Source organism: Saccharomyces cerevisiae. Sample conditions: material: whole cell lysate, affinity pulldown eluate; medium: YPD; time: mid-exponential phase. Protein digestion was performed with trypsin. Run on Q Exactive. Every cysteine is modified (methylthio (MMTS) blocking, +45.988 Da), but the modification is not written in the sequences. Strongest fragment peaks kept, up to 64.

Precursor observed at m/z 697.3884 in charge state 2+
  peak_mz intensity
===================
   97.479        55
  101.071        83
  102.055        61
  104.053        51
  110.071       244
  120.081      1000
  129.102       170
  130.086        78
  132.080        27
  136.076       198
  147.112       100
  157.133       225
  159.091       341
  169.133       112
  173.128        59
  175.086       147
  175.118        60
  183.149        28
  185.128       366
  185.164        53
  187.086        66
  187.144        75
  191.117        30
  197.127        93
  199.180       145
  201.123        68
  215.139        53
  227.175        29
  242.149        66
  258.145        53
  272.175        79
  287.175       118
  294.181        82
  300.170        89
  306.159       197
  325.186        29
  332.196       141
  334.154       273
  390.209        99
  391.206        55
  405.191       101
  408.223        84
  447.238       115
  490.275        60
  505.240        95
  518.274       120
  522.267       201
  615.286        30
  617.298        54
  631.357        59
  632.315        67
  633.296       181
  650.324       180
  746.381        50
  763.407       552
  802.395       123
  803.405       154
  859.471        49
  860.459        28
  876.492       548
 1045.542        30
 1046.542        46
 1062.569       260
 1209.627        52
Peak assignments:
m/z 147.112: y1
m/z 294.181: y2
m/z 408.223: y3
m/z 522.267: y4
m/z 650.324: y5
m/z 763.407: y6
m/z 876.492: y7
m/z 1062.569: y8
m/z 185.128: b2
m/z 332.196: b3
m/z 518.274: b4
m/z 631.357: b5
m/z 129.102: y1-H2O
m/z 130.086: y1-NH3
m/z 505.240: y4-NH3
m/z 633.296: y5-NH3
m/z 746.381: y6-NH3
m/z 859.471: y7-NH3
m/z 1045.542: y8-NH3
m/z 157.133: a2
m/z 199.180: LL-CO internal
m/z 227.175: LL internal
m/z 242.149: LQ internal
m/z 272.175: WL-CO internal
m/z 300.170: WL internal
m/z 306.159: FW-CO internal
m/z 334.154: FW internal
m/z 405.191: AFW internal
m/z 447.238: FWL internal
m/z 101.071: immonium Q
m/z 120.081: immonium F
m/z 159.091: immonium W
Potential peptides:
1. LAFWLLQNNFK (prob. 0.99)
PTMs: none
Formula: C69H100N16O15
Monoisotopic mass: 1392.7554 Da
Error: +4.9 ppm
Intensity explained: 71%
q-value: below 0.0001
Source protein: Signal recognition particle receptor subunit alpha homolog (SRP101, P32916)
Location: 417-427
Species: Saccharomyces cerevisiae
Precursor neutral mass: 1392.762 Da